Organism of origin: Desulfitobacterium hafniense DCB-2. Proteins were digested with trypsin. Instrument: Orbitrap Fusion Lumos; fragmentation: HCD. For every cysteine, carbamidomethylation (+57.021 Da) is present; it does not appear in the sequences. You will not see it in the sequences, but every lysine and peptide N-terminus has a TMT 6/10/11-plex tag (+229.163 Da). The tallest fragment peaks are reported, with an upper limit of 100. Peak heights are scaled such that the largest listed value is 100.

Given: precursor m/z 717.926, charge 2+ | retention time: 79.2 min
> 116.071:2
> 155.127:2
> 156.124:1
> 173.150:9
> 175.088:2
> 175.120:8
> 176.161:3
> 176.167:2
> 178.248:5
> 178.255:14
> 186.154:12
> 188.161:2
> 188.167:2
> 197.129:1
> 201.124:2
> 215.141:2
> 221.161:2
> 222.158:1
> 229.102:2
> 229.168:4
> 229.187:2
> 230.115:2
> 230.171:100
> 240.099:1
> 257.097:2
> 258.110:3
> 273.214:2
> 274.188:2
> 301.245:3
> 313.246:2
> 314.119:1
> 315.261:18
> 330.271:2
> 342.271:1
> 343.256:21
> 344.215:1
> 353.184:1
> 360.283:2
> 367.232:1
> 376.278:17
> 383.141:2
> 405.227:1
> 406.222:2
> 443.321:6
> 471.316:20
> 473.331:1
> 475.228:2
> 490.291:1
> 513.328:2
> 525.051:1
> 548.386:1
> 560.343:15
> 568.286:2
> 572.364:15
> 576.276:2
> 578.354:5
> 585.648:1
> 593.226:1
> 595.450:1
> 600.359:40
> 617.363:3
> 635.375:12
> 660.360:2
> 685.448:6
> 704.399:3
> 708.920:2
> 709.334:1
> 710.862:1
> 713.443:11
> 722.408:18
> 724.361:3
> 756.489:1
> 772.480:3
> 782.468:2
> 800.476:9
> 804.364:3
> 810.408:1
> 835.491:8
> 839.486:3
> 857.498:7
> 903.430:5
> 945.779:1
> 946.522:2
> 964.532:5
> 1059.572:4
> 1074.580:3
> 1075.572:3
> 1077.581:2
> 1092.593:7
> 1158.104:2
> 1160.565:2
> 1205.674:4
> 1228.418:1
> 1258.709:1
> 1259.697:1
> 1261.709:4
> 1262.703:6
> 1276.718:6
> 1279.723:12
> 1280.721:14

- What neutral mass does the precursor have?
  1433.837 Da, from (m/z − 1.00728) × 2.

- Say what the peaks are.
  376.278 → y1 +K
578.354 → y2 +W[Oxidation]
635.375 → y3 +G
722.408 → y4 +S
835.491 → y5 +I
964.532 → y6 +E
1092.593 → y7 +Q
343.256 → b1 +L
471.316 → b2 +Q
600.359 → b3 +E
713.443 → b4 +I
800.476 → b5 +S
857.498 → b6 +G
1059.572 → b7 +W[Oxidation]
560.343 → y2-H2O
617.363 → y3-H2O
704.399 → y4-H2O
946.522 → y6-H2O
1074.580 → y7-H2O
1075.572 → y7-NH3
782.468 → b5-H2O
839.486 → b6-H2O
315.261 → a1
443.321 → a2
572.364 → a3
685.448 → a4
772.480 → a5
708.920 → precursor-H2O++
201.124 → int(IS)
230.115 → int(QE-CO)
240.099 → int(QE-H2O)
258.110 → int(QE)
230.171 → intact tag

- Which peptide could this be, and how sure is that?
  1. LQEISGW[Oxidation]K	0.90